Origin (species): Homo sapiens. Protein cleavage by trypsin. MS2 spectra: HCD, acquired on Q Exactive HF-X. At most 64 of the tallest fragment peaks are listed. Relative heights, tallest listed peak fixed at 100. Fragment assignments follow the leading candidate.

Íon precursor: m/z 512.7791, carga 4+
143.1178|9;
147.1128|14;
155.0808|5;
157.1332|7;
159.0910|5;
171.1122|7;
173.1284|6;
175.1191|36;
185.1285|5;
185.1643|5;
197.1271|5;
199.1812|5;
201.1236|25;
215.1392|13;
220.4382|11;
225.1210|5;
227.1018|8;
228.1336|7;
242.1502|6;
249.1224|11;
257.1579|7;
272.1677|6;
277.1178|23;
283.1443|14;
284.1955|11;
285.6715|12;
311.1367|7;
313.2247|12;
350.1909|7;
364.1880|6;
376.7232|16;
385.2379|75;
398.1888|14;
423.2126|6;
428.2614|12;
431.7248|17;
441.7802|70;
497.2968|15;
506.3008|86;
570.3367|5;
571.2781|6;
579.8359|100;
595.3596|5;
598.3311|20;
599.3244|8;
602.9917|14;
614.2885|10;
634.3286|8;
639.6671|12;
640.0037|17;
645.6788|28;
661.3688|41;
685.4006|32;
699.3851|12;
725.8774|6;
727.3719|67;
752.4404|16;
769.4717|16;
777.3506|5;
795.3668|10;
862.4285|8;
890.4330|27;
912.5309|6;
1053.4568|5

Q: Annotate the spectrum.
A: 175.1191 is y_1; 769.4717 is y_6; 385.2379 is y_6++; 257.1579 is y_6+++; 441.7802 is y_7++; 506.3008 is y_8++; 579.8359 is y_9++; 661.3688 is y_10++; 725.8774 is y_11++; 602.9917 is y_14+++; 645.6788 is y_15+++; 242.1502 is b_2; 598.3311 is b_5; 727.3719 is b_6; 364.1880 is b_6++; 890.4330 is b_7; 752.4404 is y_6-NH3; 376.7232 is y_6-NH3++; 497.2968 is y_8-H2O++; 225.1210 is b_2-NH3; 570.3367 is a_5; 227.1018 is int(PE); 249.1224 is int(FE-CO); 277.1178 is int(FE); 283.1443 is int(YF-CO); 311.1367 is int(YF); 595.3596 is int(PELVR)

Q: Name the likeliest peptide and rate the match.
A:
1) LQREAEYFELPELVRR | very high, 99%